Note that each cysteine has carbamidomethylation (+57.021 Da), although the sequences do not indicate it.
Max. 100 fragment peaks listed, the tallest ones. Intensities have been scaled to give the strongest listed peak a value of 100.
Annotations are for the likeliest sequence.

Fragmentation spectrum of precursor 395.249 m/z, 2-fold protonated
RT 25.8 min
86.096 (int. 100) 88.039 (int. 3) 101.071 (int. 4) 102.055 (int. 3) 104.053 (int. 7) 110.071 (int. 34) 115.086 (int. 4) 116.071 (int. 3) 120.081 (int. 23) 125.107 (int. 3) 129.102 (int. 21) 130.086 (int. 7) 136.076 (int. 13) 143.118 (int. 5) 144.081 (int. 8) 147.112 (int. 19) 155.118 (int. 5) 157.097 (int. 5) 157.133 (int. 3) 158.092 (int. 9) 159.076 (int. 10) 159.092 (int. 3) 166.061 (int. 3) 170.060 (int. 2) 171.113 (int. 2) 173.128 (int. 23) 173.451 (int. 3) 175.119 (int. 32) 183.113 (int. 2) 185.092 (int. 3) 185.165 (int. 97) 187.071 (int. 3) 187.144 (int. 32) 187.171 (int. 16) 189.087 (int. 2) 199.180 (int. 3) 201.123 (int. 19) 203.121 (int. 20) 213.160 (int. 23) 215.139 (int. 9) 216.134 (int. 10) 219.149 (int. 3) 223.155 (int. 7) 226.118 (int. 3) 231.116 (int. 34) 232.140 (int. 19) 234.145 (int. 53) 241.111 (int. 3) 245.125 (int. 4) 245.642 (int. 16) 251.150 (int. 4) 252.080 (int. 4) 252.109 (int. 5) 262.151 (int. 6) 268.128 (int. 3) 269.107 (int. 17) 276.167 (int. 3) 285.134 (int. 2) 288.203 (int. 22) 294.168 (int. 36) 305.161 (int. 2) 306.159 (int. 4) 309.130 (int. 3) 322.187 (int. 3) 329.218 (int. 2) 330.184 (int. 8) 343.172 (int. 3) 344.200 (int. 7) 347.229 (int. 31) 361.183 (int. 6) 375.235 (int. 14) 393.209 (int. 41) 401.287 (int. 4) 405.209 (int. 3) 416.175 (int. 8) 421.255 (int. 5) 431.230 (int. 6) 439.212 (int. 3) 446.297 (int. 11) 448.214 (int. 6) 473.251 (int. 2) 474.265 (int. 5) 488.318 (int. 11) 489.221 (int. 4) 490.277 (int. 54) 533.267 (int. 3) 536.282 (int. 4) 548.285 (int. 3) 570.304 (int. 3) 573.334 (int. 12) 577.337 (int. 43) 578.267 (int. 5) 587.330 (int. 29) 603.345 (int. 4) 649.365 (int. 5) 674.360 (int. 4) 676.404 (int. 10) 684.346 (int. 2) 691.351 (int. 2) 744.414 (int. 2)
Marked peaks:
  86.10 immonium L/I
  104.05 immonium M
  129.10 y1-H2O
  130.09 y1-NH3
  147.11 y1
  185.17 a2
  213.16 b2
  215.14 y4-NH3^2
  216.13 y2-H2O
  234.15 y2
  329.22 y3-H2O
  330.18 int VMV
  344.20 b3
  347.23 y3
  431.23 int MVIS
  446.30 y4
  577.34 y5
  676.40 y6
Candidate: LVMVISK
ID confidence: very strong
Modified residues: none
Molecular formula: C36H68N8O9S
Monoisotopic mass: 788.4830 Da
Bonds covered: 6 of 6
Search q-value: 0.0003
Protein: Phosphate-specific transport system accessory protein PhoU (phoU, P0A9K7)
Location: 88-94
Precursor neutral mass: 788.483 Da
Order taken from the database: none

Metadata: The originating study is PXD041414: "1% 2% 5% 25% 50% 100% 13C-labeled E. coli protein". Sample origin: Escherichia coli. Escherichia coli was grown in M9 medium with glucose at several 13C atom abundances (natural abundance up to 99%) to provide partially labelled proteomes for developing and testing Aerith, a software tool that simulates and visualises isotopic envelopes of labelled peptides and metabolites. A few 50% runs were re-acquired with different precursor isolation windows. Sample details: material: cells; medium: M9 minimal medium with glucose; extract: TCA-acetone protein extract, FASP tryptic digest; treatment: 13C-glucose labelling; dose: 5% 13C atom abundance. Protease: trypsin. How were the spectra acquired? On Orbitrap Fusion, using HCD.